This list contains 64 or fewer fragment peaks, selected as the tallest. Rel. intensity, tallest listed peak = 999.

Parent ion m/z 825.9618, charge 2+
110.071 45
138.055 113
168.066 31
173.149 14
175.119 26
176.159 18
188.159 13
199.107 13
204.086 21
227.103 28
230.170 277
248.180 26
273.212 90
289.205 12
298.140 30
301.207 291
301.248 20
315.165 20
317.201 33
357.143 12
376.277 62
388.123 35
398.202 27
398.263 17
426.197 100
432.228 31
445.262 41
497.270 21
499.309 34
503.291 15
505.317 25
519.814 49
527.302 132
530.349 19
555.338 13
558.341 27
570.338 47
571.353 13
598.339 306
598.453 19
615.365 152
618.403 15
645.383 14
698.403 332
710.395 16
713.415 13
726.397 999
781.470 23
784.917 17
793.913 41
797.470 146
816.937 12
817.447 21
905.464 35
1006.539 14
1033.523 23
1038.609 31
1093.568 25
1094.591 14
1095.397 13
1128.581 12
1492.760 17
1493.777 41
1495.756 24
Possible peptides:
1. (tmt)-SQISMEQLEK(tmt) (prob. 0.90)
Modified residues: a TMT 6/10/11-plex tag on the N-terminus and a TMT 6/10/11-plex tag on K10 | Mass error: +1.6 ppm | Matched intensity: 16% | Cleavages seen: 8 of 9 | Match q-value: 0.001 | From protein: Carbonic anhydrase 14 (CA14, Q9ULX7) | Location: 234-243 | Organism: Homo sapiens | Neutral mass: 1649.909 Da
Ion assignments:
376.277 → y1 +K(tmt)
505.317 → y2 +E
618.403 → y3 +L
1006.539 → y6 +MEQ
1093.568 → y7 +S
317.201 → b1 +(tmt)-S
445.262 → b2 +Q
558.341 → b3 +I
645.383 → b4 +S
905.464 → b6 +ME
1033.523 → b7 +Q
1128.581 → b8-H2O
289.205 → a1
530.349 → a3
817.447 → precursor-NH3²⁺
230.170 → whole tag

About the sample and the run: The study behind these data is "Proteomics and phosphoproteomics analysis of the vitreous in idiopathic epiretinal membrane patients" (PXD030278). The origin of the sample is Homo sapiens. Recorded for this sample: material: vitreous humor. Cleavage enzyme: trypsin. Instrument and fragmentation method: Orbitrap Exploris 480, HCD.